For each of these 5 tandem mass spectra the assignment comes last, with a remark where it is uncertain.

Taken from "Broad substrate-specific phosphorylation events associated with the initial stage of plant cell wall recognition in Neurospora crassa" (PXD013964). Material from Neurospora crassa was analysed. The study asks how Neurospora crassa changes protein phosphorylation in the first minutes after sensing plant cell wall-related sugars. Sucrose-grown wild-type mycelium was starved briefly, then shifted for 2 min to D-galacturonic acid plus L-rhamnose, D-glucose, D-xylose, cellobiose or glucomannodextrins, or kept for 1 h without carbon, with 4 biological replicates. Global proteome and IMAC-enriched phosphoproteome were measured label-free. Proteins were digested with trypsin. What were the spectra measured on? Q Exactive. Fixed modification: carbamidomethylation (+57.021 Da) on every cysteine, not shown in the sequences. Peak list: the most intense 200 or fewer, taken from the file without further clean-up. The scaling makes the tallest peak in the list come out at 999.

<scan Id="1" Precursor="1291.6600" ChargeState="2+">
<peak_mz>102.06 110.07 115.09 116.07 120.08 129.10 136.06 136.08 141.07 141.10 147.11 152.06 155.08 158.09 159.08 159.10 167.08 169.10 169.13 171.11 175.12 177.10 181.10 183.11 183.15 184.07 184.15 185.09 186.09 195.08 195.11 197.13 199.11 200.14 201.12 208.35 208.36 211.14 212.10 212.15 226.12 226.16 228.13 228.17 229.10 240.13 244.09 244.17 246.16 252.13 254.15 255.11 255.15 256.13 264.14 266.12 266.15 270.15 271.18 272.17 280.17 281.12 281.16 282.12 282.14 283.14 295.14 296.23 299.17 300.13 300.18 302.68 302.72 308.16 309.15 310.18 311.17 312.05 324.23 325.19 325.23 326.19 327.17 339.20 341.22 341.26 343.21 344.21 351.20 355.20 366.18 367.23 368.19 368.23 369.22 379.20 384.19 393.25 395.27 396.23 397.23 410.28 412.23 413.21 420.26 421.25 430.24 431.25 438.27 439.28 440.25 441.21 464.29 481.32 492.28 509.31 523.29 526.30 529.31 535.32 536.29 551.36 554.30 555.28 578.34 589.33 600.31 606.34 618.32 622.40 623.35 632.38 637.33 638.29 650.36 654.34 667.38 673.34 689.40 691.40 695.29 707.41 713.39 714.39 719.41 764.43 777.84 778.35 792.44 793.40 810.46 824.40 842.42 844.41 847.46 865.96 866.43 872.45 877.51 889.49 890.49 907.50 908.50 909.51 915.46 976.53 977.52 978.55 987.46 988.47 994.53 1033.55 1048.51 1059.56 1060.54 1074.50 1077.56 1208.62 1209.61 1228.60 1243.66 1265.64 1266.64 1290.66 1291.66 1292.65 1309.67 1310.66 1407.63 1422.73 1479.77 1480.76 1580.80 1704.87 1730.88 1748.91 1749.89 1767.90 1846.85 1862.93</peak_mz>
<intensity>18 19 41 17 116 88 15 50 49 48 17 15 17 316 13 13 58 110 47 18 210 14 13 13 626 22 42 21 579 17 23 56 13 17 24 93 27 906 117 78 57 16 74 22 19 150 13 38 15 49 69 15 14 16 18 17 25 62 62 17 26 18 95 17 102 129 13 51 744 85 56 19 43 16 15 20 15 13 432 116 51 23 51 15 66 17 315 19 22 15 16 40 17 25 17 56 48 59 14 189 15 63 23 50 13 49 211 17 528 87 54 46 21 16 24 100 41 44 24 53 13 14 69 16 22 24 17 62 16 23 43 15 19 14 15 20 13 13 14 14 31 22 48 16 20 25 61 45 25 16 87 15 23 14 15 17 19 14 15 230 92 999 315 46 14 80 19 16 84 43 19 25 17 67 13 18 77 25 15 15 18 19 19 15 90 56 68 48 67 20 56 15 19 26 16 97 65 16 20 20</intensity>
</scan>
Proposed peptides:
  NAIPIINPATGITMTS[+79.9663]PPPSVSPAR (prob. 0.95)
Chemical formula: C110H185N30O37PS | Bonds covered: 16 of 24 | From protein: Uncharacterized protein (NCU01559, Q1K4Y0) | Order taken from the database: N1-A2, P8-I12, T13-T15, P19-S20
Ion assignments: [(175.12, "y1"), (246.16, "y2"), (343.21, "y3"), (430.24, "y4"), (529.31, "y5"), (713.39, "y7"), (810.46, "y8"), (907.50, "y9"), (1074.50, "y10"), (1407.63, "y13"), (1846.85, "y18"), (186.09, "b2"), (299.17, "b3"), (396.23, "b4"), (509.31, "b5"), (622.40, "b6"), (326.19, "y3-NH3"), (412.23, "y4-H2O"), (413.21, "y4-NH3"), (792.44, "y8-H2O"), (889.49, "y9-H2O"), (976.53, "y10-H3PO4"), (1077.56, "y11-H3PO4"), (1208.62, "y12-H3PO4"), (1309.67, "y13-H3PO4"), (1422.73, "y14-H3PO4"), (1479.77, "y15-H3PO4"), (1580.80, "y16-H3PO4"), (1748.91, "y18-H3PO4"), (1862.93, "y19-H3PO4"), (281.16, "b3-H2O"), (282.14, "b3-NH3"), (379.20, "b4-NH3"), (492.28, "b5-NH3"), (719.41, "b7-NH3"), (158.09, "a2"), (271.18, "a3"), (481.32, "a5"), (1291.66, "p^2"), (141.07, "internal TG-H2O"), (141.10, "internal PA-CO"), (159.08, "internal TG"), (167.08, "internal PS-H2O"), (169.10, "internal PA"), (171.11, "internal GI"), (183.15, "internal IP-CO"), (185.09, "internal PS"), (195.11, "internal PP"), (200.14, "internal IN-CO"), (211.14, "internal IP"), (212.10, "internal NP"), (228.13, "internal IN"), (252.13, "internal PAT-H2O"), (256.13, "internal SPA"), (270.15, "internal PAT"), (283.14, "internal NPA"), (324.23, "internal IPI"), (325.19, "internal INP"), (327.17, "internal PATG"), (341.22, "internal IIN"), (384.19, "internal NPAT"), (395.27, "internal AIPI"), (438.27, "internal PIIN"), (440.25, "internal PATGI"), (159.10, "a2 isotope"), (184.15, "internal IP-CO isotope"), (212.15, "internal IP isotope"), (300.18, "b3 isotope"), (325.23, "internal IPI isotope"), (344.21, "y3 isotope"), (397.23, "b4 isotope"), (431.25, "y4 isotope"), (439.28, "internal PIIN isotope"), (714.39, "y7 isotope"), (890.49, "y9-H2O isotope"), (908.50, "y9 isotope"), (909.51, "y9 2nd isotope"), (977.52, "y10-H3PO4 isotope"), (1310.66, "y13-H3PO4 isotope"), (1480.76, "y15-H3PO4 isotope")]

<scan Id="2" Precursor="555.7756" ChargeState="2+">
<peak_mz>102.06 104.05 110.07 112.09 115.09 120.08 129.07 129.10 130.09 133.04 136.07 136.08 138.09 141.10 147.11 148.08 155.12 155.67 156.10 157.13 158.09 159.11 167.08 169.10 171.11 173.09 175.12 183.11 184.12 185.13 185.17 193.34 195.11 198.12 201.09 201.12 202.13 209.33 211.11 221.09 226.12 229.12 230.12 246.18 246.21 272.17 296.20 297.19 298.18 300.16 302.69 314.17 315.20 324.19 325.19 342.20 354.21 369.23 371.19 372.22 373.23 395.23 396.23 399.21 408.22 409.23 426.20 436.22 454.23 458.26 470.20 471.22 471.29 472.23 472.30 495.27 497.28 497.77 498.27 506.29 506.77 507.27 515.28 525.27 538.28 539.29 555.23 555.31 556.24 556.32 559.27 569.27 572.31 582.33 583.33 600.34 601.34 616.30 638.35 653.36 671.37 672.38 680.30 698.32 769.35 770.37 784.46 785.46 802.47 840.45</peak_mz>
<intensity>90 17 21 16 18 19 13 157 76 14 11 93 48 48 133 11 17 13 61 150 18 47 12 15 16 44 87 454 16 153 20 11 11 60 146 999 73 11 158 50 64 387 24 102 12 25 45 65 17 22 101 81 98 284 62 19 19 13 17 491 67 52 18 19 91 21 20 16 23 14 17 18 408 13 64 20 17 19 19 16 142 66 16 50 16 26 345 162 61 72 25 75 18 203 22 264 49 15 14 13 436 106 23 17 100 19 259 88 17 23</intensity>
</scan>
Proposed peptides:
  EVLAEVGS[+79.9663]VK (prob. 0.99)
Chemical formula: C45H80N11O19P | Bonds covered: 7 of 9 | From protein: Small ribosomal subunit protein uS7 (rps-5, Q7RVI1) | Order taken from the database: E1-V2, G7-S8
Ion assignments: [(147.11, "y1"), (246.18, "y2"), (470.20, "y4"), (569.27, "y5"), (698.32, "y6"), (769.35, "y7"), (229.12, "b2"), (342.20, "b3"), (129.10, "y1-H2O"), (130.09, "y1-NH3"), (315.20, "y3-H3PO4"), (372.22, "y4-H3PO4"), (471.29, "y5-H3PO4"), (600.34, "y6-H3PO4"), (680.30, "y6-H2O"), (671.37, "y7-H3PO4"), (784.46, "y8-H3PO4"), (211.11, "b2-H2O"), (324.19, "b3-H2O"), (395.23, "b4-H2O"), (102.06, "a1"), (201.12, "a2"), (157.13, "internal LA-CO"), (185.13, "internal LA"), (300.16, "internal AEV"), (314.17, "internal LAE"), (202.13, "a2 isotope"), (230.12, "b2 isotope"), (373.23, "y4-H3PO4 isotope"), (472.30, "y5-H3PO4 isotope"), (601.34, "y6-H3PO4 isotope"), (672.38, "y7-H3PO4 isotope"), (785.46, "y8-H3PO4 isotope")]

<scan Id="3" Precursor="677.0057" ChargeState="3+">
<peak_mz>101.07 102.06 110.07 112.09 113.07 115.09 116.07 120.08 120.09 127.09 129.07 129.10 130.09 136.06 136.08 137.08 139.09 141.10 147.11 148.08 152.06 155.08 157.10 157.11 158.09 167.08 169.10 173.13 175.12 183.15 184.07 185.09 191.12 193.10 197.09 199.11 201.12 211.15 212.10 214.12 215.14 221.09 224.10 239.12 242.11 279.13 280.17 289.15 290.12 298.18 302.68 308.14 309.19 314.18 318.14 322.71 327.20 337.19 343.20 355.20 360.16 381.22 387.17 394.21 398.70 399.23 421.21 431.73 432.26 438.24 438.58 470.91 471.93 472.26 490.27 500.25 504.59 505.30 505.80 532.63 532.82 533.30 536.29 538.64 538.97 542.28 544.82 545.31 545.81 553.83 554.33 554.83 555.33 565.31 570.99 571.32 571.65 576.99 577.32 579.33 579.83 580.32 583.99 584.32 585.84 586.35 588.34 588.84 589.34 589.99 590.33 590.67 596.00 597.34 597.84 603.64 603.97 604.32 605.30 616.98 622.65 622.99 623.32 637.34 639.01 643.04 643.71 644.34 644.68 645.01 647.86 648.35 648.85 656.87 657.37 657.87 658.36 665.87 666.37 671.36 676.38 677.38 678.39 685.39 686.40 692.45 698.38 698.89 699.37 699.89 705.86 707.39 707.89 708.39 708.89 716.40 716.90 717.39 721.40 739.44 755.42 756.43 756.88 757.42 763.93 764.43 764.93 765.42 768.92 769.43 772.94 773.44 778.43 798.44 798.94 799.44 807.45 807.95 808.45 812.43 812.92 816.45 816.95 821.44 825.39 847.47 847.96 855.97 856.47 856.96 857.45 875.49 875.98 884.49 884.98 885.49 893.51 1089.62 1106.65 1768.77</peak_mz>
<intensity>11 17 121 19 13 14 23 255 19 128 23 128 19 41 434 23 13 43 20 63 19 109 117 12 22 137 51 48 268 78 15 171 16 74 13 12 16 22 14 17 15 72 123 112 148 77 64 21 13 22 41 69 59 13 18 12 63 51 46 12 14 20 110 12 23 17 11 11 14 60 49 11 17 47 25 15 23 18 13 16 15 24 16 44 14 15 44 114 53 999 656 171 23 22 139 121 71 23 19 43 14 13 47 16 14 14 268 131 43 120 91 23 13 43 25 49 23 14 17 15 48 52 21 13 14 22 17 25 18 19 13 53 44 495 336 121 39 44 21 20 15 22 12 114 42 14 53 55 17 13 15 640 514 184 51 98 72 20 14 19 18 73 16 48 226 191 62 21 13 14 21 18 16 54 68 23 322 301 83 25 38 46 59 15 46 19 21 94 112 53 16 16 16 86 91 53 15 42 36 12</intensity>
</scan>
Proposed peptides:
  YGPSIT[+79.9663]HSPPRAPGVTGVR (prob. 0.75)
  YGPSITHS[+79.9663]PPRAPGVTGVR (prob. 0.20)
The doubt is over which residue is modified.
From protein: DUF803 domain membrane protein (NCU04457, Q7RYF0)
Ion assignments, taking the likeliest candidate: [(175.12, "y1"), (432.26, "y4"), (685.39, "y7"), (343.20, "y7^2"), (756.43, "y8"), (505.30, "y10^2"), (1106.65, "y11"), (553.83, "y11^2"), (597.34, "y12^2"), (665.87, "y13^2"), (812.92, "y15^2"), (603.64, "y17^3"), (622.65, "y18^3"), (221.09, "b2"), (318.14, "b3"), (157.11, "y1-H2O"), (158.09, "y1-NH3"), (314.18, "y3-NH3"), (1089.62, "y11-NH3"), (544.82, "y11-H2O^2"), (545.31, "y11-NH3^2"), (656.87, "y13-H2O^2"), (707.39, "y14-H3PO4^2"), (763.93, "y15-H3PO4^2"), (807.45, "y16-H3PO4^2"), (855.97, "y17-H3PO4^2"), (884.49, "y18-H3PO4^2"), (387.17, "b4-H2O"), (500.25, "b5-H2O"), (825.39, "b8-H3PO4"), (193.10, "a2"), (644.34, "p-H3PO4^3"), (127.09, "internal GP-CO"), (129.10, "internal GV-CO"), (141.10, "internal AP-CO"), (155.08, "internal GP"), (157.10, "internal GV"), (167.08, "internal PS-H2O"), (169.10, "internal AP"), (173.13, "internal SI-CO"), (185.09, "internal PS"), (201.12, "internal SI"), (224.10, "internal GPS-H2O"), (242.11, "internal GPS"), (280.17, "internal PSI-H2O"), (298.18, "internal PSI"), (355.20, "internal GPSI"), (438.24, "internal SPPR"), (110.07, "Imm-H"), (112.09, "Imm-R-NH3"), (136.08, "Imm-Y"), (137.08, "Imm-Y isotope"), (505.80, "y10^2 isotope"), (554.33, "y11^2 isotope"), (554.83, "y11^2 2nd isotope"), (555.33, "y11^2 3rd isotope"), (597.84, "y12^2 isotope"), (603.97, "y17^3 isotope"), (604.32, "y17^3 2nd isotope"), (644.68, "p-H3PO4^3 isotope"), (645.01, "p-H3PO4^3 2nd isotope"), (657.37, "y13-H2O^2 isotope"), (657.87, "y13-H2O^2 2nd isotope"), (658.36, "y13-H2O^2 3rd isotope"), (666.37, "y13^2 isotope"), (686.40, "y7 isotope"), (707.89, "y14-H3PO4^2 isotope"), (708.39, "y14-H3PO4^2 2nd isotope"), (708.89, "y14-H3PO4^2 3rd isotope"), (764.43, "y15-H3PO4^2 isotope"), (764.93, "y15-H3PO4^2 2nd isotope"), (807.95, "y16-H3PO4^2 isotope"), (808.45, "y16-H3PO4^2 2nd isotope"), (856.47, "y17-H3PO4^2 isotope")]

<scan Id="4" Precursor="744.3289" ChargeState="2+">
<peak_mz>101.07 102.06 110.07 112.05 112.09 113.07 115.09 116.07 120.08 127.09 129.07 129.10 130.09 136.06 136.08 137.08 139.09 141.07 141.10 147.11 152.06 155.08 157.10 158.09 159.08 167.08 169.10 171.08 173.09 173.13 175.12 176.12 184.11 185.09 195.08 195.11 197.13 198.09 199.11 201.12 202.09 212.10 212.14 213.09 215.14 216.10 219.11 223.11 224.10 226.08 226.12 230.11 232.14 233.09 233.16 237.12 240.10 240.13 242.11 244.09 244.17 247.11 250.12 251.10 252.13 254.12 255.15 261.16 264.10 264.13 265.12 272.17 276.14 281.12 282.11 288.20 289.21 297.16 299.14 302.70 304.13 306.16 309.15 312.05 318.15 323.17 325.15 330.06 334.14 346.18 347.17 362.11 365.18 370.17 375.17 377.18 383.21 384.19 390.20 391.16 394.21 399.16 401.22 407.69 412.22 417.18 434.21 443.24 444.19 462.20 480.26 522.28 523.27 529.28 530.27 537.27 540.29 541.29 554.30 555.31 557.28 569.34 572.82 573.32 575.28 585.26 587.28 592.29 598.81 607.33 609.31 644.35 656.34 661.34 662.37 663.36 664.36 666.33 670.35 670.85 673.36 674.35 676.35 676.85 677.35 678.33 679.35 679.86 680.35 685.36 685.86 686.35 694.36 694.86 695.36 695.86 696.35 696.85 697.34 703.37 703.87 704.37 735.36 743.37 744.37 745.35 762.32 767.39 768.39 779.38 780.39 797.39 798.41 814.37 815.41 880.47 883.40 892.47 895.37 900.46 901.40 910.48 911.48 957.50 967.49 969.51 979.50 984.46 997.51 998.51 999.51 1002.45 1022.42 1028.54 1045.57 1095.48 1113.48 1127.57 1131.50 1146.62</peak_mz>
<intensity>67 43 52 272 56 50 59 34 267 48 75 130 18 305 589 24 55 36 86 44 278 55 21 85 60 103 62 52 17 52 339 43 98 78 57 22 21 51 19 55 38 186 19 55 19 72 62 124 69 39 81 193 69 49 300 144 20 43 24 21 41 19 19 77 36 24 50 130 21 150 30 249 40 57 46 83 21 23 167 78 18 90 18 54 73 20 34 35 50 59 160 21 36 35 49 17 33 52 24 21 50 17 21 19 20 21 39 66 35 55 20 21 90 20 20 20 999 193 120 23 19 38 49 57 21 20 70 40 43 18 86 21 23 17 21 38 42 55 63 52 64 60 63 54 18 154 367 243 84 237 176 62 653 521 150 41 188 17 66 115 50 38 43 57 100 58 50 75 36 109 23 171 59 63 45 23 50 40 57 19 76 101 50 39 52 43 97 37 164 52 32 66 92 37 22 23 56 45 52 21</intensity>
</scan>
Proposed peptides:
  AGTYSLTSS[+79.9663]PPNGR (prob. 0.90)
  AGTYSLTS[+79.9663]SPPNGR (prob. 0.05)
The doubt is over which residue is modified.
Chemical formula: C59H95N18O25P | Bonds covered: 9 of 13 | From protein: Ser/arg-related nuclear matrix protein (NCU03758, Q1K7B6) | Order taken from the database: A1-G2, S5-L6, T7-S9
Ion assignments, taking the likeliest candidate: [(175.12, "y1"), (232.14, "y2"), (346.18, "y3"), (443.24, "y4"), (540.29, "y5"), (895.37, "y8"), (1095.48, "y10"), (129.07, "b2"), (230.11, "b3"), (158.09, "y1-NH3"), (523.27, "y5-NH3"), (609.31, "y6-H3PO4"), (696.35, "y7-H3PO4"), (797.39, "y8-H3PO4"), (910.48, "y9-H3PO4"), (997.51, "y10-H3PO4"), (212.10, "b3-H2O"), (375.17, "b4-H2O"), (462.20, "b5-H2O"), (575.28, "b6-H2O"), (101.07, "a2"), (309.15, "internal PPN"), (362.11, "internal S[+79.9663]PP"), (112.09, "Imm-R-NH3"), (136.08, "Imm-Y"), (137.08, "Imm-Y isotope"), (176.12, "y1 isotope"), (541.29, "y5 isotope"), (911.48, "y9-H3PO4 isotope"), (998.51, "y10-H3PO4 isotope"), (999.51, "y10-H3PO4 2nd isotope")]

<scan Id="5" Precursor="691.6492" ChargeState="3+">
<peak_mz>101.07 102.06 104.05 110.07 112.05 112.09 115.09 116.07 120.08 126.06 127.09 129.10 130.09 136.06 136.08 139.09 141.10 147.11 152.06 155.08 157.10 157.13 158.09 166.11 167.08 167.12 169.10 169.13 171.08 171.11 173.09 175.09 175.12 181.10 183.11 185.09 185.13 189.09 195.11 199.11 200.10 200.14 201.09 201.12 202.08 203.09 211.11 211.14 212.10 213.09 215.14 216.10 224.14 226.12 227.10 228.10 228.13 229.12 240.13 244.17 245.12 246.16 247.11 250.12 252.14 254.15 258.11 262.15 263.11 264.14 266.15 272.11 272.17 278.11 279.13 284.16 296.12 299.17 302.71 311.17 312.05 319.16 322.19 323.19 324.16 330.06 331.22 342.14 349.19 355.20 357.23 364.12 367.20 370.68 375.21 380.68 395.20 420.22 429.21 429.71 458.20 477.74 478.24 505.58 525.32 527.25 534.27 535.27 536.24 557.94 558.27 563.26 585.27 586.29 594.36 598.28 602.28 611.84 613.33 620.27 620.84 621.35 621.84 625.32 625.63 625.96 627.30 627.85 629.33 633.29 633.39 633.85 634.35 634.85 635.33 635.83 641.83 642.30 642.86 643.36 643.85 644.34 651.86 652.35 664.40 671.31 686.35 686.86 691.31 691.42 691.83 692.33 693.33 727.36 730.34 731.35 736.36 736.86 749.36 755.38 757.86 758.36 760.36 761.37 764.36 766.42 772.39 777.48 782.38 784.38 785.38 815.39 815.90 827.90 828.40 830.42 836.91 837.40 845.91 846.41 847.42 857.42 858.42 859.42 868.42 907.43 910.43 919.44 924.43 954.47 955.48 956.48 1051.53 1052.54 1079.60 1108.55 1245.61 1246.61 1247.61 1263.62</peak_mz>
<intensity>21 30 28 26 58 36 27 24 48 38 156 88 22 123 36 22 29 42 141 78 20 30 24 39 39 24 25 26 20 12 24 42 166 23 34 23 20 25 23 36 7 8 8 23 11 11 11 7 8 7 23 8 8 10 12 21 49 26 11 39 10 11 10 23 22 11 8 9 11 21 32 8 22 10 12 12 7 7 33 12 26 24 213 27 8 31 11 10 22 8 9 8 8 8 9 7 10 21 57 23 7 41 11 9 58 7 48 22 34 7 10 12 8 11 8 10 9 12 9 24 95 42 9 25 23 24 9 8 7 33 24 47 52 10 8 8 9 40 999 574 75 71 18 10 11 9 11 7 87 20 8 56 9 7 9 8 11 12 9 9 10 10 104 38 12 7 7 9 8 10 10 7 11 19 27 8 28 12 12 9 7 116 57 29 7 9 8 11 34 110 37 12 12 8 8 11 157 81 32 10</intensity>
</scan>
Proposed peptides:
  LNSSAES[+79.9663]PVGPPPPEPDFR (prob. 0.80)
  LNSS[+79.9663]AESPVGPPPPEPDFR (prob. 0.05)
The doubt is over which residue is modified.
From protein: Ser/Thr protein phosphatase (NCU07590, Q7SBG6)
Ion assignments, taking the likeliest candidate: [(175.12, "y1"), (322.19, "y2"), (534.27, "y4"), (760.36, "y6"), (380.68, "y6^2"), (857.42, "y7"), (429.21, "y7^2"), (954.47, "y8"), (477.74, "y8^2"), (1051.53, "y9"), (1108.55, "y10"), (228.13, "b2"), (602.28, "b6"), (158.09, "y1-NH3"), (211.11, "b2-NH3"), (671.31, "b7-H3PO4"), (200.14, "a2"), (252.14, "internal GPP"), (254.15, "internal PVG"), (349.19, "internal GPPP"), (536.24, "internal PPEPD"), (633.29, "internal PPPEPD"), (102.06, "Imm-E"), (112.09, "Imm-R-NH3"), (120.08, "Imm-F"), (323.19, "y2 isotope"), (429.71, "y7^2 isotope"), (478.24, "y8^2 isotope"), (535.27, "y4 isotope"), (761.37, "y6 isotope"), (858.42, "y7 isotope"), (859.42, "y7 2nd isotope"), (955.48, "y8 isotope"), (956.48, "y8 2nd isotope")]